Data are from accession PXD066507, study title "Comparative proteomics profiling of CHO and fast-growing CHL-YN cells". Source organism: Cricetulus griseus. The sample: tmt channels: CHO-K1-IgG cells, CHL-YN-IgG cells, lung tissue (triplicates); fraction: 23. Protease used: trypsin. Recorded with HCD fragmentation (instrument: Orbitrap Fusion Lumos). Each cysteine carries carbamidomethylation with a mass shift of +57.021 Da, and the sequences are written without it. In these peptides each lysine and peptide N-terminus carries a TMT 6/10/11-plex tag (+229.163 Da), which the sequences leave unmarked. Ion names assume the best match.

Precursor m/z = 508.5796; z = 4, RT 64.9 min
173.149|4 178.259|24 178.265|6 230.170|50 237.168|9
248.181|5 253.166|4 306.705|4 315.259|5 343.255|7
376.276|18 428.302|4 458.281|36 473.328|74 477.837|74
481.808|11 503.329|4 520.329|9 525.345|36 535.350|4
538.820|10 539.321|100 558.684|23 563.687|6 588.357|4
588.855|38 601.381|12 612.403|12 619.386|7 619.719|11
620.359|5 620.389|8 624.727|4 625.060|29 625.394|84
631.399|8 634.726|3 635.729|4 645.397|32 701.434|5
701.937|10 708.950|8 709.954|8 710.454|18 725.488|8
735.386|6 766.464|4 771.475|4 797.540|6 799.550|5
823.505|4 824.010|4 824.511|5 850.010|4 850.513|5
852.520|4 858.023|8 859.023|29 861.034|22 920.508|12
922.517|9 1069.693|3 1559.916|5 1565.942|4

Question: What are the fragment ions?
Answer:
376.276 → y1
473.328 → y2
237.168 → y2++
428.302 → y5++
477.837 → y6++
1069.693 → y7
535.350 → y7++
525.345 → y9+++
563.687 → y10+++
343.255 → b1
458.281 → b2
481.808 → b4++
539.321 → b5++
588.855 → b6++
645.397 → b7++
701.937 → b8++
520.329 → b9+++
612.403 → y3-NH3
306.705 → y3-NH3++
725.488 → y4-NH3
771.475 → b9-NH3++
315.259 → a1
620.359 → internal-DFK
735.386 → internal-DFKD
230.170 → cleaved tag

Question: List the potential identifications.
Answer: LDFKDVLLRPK
Probability correct: 99%
Lower-ranked matches: none close